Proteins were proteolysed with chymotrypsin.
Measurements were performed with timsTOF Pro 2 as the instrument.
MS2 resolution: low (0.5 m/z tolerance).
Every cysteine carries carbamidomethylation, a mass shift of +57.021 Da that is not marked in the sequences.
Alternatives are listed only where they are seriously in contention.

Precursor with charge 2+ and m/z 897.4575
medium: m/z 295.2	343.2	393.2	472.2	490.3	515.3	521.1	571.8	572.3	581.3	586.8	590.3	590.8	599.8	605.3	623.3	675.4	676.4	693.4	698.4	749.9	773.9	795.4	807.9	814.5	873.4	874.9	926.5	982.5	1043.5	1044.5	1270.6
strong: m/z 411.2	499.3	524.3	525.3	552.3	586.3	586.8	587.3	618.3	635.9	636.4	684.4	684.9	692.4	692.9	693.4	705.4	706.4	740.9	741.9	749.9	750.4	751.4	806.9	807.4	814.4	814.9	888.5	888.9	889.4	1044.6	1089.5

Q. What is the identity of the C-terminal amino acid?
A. It is tyrosine (Y).

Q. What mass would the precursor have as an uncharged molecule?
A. 1792.900 Da, the result of (m/z minus 1.00728) times 2.

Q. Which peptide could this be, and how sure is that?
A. GFGDLKSPAGLQVLNDY
Certainty: almost certain

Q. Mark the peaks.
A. 411.2 [y3], 524.3 [y4], 623.3 [y5], 1089.5 [y10], 795.4 [y15^2+], 490.3 [b5], 618.3 [b6], 705.4 [b7], 873.4 [b9], 1043.5 [b11], 586.3 [b12^2+], 1270.6 [b13], 635.9 [b13^2+], 692.4 [b14^2+], 806.9 [b16^2+], 393.2 [y3-H2O], 605.3 [y5-H2O], 472.2 [b5-H2O], 590.3 [a6], 888.5 [parent-H2O^2+], 706.4 [b7 isotope]

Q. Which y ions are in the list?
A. y3, y4, y5, y10 and y15.

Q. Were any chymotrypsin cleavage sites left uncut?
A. Yes, 4: after F2, L5, L11 and L14.

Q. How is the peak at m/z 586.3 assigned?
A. Peak at m/z 586.3, assigned b12^2+: the first 12 residues (GFGDLKSPAGLQ), charge 2+.